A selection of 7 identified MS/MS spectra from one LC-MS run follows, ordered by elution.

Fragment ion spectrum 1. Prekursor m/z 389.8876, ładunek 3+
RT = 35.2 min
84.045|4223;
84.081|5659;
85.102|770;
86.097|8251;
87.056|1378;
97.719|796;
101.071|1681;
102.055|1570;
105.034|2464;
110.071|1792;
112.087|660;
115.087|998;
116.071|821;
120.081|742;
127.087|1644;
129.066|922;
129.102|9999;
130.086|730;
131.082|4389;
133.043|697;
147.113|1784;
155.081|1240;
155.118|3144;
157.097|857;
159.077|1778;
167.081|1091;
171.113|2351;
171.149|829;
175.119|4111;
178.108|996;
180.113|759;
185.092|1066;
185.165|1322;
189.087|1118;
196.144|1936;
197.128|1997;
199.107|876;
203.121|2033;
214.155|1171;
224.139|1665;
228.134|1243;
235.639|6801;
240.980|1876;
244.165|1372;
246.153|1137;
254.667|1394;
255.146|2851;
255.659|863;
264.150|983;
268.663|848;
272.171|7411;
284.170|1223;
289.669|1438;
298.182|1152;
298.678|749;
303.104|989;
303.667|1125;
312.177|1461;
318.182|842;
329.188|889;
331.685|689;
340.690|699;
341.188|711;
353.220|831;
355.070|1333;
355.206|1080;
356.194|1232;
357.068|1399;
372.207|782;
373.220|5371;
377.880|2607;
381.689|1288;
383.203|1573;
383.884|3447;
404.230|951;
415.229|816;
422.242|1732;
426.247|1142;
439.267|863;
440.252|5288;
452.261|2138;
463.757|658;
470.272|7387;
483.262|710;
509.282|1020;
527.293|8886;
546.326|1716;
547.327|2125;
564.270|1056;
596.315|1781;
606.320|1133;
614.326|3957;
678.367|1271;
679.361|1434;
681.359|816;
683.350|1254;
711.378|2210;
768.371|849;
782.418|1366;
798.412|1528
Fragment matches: 175.119: y1 | 272.171: y2 | 373.220: y3 | 470.272: y4 | 235.639: y4 2+ | 527.293: y5 | 264.150: y5 2+ | 614.326: y6 | 711.378: y7 | 356.194: y7 2+ | 798.412: y8 | 463.757: y9 2+ | 255.146: y2-NH3 | 355.206: y3-H2O | 178.108: y3-H2O 2+ | 452.261: y4-H2O | 509.282: y5-H2O | 596.315: y6-H2O | 224.139: b2-H2O | 353.220: b3-NH3 | 439.267: b4-H2O | 440.252: b4-NH3 | 268.663: b5-H2O 2+ | 312.177: b6-H2O 2+ | 681.359: b7-NH3 | 340.690: b7-H2O 2+ | 101.071: a1 | 214.155: a2 | 383.884: parent-H2O 3+ | 127.087: int GP-CO | 155.081: int GP | 157.097: int SP-CO | 167.081: int SP-H2O | 171.113: int PT-CO | 185.092: int SP | 199.107: int PT | 84.045: imm. Q-NH3 | 84.081: imm. K-NH3 | 86.097: imm. L/I | 112.087: imm. R-NH3
ID: QLKSPSGPTPR
Probability: 99%

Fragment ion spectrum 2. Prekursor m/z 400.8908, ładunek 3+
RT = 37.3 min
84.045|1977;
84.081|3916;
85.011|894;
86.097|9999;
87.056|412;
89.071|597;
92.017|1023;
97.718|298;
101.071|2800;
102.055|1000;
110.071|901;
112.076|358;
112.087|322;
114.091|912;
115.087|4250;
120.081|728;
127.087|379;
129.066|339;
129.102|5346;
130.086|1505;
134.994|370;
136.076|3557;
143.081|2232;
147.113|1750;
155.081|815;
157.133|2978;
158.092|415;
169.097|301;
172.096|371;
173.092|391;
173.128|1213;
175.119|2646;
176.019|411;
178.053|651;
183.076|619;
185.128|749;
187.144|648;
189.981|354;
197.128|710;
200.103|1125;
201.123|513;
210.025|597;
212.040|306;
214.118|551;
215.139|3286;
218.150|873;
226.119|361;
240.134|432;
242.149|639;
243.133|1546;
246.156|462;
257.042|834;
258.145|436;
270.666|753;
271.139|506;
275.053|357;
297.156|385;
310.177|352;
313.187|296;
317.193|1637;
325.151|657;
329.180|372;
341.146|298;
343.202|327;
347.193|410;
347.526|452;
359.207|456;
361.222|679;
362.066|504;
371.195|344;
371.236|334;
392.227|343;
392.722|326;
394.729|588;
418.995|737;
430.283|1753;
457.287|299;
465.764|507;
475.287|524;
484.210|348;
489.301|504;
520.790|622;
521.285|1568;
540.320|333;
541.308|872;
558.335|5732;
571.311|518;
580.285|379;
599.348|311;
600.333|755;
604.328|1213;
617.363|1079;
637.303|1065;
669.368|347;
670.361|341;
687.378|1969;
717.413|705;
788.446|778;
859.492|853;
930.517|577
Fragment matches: 147.113: y1 | 218.150: y2 | 347.193: y3 | 475.287: y4 | 604.328: y5 | 717.413: y6 | 359.207: y6 2+ | 788.446: y7 | 394.729: y7 2+ | 859.492: y8 | 930.517: y9 | 465.764: y9 2+ | 143.081: b2 | 271.139: b3 | 129.102: y1-H2O | 130.086: y1-NH3 | 201.123: y2-NH3 | 329.180: y3-H2O | 520.790: y10-H2O 2+ | 521.285: y10-NH3 2+ | 325.151: b4-NH3 | 115.087: a2 | 214.118: int AAA | 84.045: imm. E-H2O | 84.081: imm. K-NH3 | 86.097: imm. L/I | 101.071: imm. Q | 102.055: imm. E
ID: AAQAAALEKEAK
Probability: 99%

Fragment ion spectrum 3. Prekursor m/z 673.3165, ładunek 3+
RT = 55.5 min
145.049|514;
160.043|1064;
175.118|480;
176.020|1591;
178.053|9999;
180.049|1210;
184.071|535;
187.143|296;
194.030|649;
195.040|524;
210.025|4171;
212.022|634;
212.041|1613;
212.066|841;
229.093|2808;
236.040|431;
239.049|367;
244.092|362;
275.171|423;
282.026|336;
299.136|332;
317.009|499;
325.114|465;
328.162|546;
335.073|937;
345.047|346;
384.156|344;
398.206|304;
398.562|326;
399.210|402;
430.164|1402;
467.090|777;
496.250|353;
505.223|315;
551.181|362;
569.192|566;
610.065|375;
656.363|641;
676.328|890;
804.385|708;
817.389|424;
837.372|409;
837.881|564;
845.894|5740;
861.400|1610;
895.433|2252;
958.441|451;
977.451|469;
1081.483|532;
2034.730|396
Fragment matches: 175.118: y1 | 676.328: y6 | 804.385: y8 | 861.400: y9 | 1081.483: y11 | 817.389: y16 2+ | 845.894: y17 2+ | 895.433: y18 2+ | 229.093: b2 | 328.162: b3 | 837.372: y17-NH3 2+ | 212.066: b2-NH3 | 977.451: b10-NH3 | 837.881: y17-NH3 2+ iso1
ID: NNVGNRPGQGYGGAANNAMR
Probability: 90%

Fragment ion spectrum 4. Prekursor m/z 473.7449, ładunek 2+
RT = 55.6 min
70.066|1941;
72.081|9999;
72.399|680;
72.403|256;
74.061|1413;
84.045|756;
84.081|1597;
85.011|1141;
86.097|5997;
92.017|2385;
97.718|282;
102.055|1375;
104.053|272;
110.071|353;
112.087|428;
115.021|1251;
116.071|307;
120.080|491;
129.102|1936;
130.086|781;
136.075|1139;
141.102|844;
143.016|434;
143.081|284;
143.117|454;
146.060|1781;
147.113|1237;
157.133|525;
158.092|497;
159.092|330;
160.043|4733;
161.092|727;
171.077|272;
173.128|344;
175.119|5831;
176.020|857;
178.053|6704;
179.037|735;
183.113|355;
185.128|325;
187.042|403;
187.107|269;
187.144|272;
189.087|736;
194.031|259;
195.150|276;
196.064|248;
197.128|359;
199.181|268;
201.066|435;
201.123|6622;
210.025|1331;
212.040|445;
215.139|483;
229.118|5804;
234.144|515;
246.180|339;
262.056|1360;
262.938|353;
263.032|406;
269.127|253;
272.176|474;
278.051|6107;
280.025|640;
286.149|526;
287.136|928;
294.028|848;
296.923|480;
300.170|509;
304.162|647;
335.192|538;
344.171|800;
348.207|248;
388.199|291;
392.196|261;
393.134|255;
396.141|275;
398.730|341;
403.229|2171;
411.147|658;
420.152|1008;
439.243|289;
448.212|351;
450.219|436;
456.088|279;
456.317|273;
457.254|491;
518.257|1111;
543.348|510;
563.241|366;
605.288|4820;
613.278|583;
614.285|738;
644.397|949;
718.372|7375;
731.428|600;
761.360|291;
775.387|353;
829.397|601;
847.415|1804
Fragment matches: 175.119: y1 | 304.162: y2 | 403.229: y3 | 518.257: y4 | 605.288: y5 | 718.372: y6 | 847.415: y7 | 229.118: b2 | 158.092: y1-NH3 | 286.149: y2-H2O | 287.136: y2-NH3 | 829.397: y7-H2O | 201.123: a2 | 72.081: imm. V | 84.045: imm. E-H2O | 86.097: imm. L/I | 102.055: imm. E | 112.087: imm. R-NH3
ID: VEISDVER
Probability: 99%

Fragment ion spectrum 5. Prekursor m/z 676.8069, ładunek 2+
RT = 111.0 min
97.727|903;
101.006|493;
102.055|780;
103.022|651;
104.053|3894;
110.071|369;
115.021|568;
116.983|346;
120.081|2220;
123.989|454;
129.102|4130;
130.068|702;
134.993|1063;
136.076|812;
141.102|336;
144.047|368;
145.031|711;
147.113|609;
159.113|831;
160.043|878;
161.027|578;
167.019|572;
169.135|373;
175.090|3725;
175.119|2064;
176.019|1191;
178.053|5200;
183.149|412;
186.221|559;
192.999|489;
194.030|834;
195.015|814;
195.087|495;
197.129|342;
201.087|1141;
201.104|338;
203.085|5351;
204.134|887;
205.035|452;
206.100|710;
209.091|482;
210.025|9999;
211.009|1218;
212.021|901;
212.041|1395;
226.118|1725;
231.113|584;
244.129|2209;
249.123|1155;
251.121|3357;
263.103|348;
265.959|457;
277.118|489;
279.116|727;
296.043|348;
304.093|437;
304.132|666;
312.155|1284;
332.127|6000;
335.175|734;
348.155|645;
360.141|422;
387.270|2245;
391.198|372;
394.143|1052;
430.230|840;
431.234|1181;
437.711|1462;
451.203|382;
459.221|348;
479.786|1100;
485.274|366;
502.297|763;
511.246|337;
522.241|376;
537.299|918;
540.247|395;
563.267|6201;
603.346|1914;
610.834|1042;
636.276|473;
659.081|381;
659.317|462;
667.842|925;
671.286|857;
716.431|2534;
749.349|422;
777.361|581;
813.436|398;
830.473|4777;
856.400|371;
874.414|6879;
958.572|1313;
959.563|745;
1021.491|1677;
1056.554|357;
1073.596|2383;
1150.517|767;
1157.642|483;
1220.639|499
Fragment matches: 147.113: y1 | 204.134: y2 | 335.175: y3 | 563.267: y5 | 777.361: y7 | 874.414: y8 | 437.711: y8 2+ | 1021.491: y9 | 511.246: y9 2+ | 1150.517: y10 | 203.085: b2 | 332.127: b3 | 129.102: y1-H2O | 856.400: y8-H2O | 175.090: a2 | 304.132: a3 | 312.155: int PVD | 348.155: int AEF | 360.141: int PMM | 459.221: int FPVD | 540.247: int PVDPM | 671.286: int PVDPMM | 102.055: imm. E | 104.053: imm. M | 120.081: imm. F
ID: MAEFPVDPMMGK
Probability: 99%
Probable co-eluting peptide: MFDKNLTDLVR, 2+, precursor 676.35. Ions: 175.119: y1 | 279.116: b2 | 387.270: y3 | 394.143: b3 | 502.297: y4 | 522.241: b4 | 603.346: y5 | 636.276: b5 | 716.431: y6 | 830.473: y7 | 958.572: y8 | 1073.596: y9

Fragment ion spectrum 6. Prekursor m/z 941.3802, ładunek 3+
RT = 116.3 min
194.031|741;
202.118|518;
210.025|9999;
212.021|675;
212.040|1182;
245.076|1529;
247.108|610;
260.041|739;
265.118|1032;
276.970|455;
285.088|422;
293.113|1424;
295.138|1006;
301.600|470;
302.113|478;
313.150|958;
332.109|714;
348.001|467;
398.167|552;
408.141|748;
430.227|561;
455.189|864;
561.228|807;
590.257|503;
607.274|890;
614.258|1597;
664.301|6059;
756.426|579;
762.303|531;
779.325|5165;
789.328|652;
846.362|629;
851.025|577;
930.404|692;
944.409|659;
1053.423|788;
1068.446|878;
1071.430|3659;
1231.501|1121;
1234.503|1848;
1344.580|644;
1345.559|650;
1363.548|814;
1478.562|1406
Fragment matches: 607.274: y6 | 664.301: y7 | 779.325: y8 | 1071.430: y10 | 1234.503: y11 | 1363.548: y12 | 1478.562: y13 | 302.113: b2 | 614.258: b5 | 1068.446: b10 | 1231.501: b11 | 1344.580: b12 | 590.257: y6-NH3 | 295.138: y6-H2O 2+ | 762.303: y8-NH3 | 1053.423: y10-H2O | 245.076: int DE | 265.118: int EY-CO | 293.113: int EY | 313.150: int PSQ | 398.167: int PGNE | 408.141: int DEY | 561.228: int PGNEY
ID: WDPSQGPGNEYIDEYEYDGGNSSSR
Probability: 90%

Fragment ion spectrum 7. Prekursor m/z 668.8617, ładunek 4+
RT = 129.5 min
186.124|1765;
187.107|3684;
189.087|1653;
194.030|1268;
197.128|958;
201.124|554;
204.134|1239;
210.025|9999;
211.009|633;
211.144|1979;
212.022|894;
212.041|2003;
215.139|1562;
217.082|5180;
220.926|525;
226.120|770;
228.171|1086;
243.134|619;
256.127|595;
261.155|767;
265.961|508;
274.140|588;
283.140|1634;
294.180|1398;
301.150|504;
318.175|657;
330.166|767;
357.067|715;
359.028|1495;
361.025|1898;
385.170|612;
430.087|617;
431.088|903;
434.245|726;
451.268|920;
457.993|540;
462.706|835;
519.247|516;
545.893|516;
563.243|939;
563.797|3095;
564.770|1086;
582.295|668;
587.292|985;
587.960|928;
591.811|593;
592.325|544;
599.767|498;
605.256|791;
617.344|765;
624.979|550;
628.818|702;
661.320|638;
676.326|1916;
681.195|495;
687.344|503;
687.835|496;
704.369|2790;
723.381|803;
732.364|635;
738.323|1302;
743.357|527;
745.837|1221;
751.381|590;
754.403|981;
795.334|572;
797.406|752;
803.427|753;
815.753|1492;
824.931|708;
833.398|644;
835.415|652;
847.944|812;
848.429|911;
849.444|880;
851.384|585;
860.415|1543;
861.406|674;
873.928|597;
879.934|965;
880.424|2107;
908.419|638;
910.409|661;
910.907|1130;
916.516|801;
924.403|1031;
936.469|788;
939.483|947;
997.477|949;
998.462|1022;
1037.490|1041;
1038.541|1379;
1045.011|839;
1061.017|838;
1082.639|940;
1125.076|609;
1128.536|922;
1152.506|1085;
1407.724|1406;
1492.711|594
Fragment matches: 261.155: y2 | 803.427: y7 | 916.516: y8 | 591.811: y10 2+ | 1407.724: y12 | 704.369: y12 2+ | 824.931: y15 2+ | 1061.017: y19 2+ | 1125.076: y20 2+ | 815.753: y22 3+ | 228.171: b2 | 873.928: y16-NH3 2+ | 211.144: b2-NH3 | 204.134: b4-NH3 2+
ID: KVPVKDELDAAVPQHELLDNSINK
Probability: 90%

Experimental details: The sample analysed here came from Drosophila melanogaster. The study maps in vivo protein partners of Dicer-2 in adult fruit flies by anti-GFP immunoprecipitation and mass spectrometry. Dicer-2 null flies complemented with wild-type, helicase-mutant or RNase III-mutant GFP::Dicer-2 were compared with control lines (wild-type and GFP-expressing) after mock (TRIS) or Drosophila C virus injection, in triplicate. Whole flies lysed, anti-GFP immunoprecipitation (uMACS), methanol/ammonium acetate precipitation, reduction-alkylation, trypsin digestion; nanoLC C18 reversed-phase, Q Exactive Plus, positive mode DDA, HCD; spectral counting. Sample details: material: whole adult flies; extract: anti-GFP immunoprecipitate. Peptides were produced with trypsin as the protease.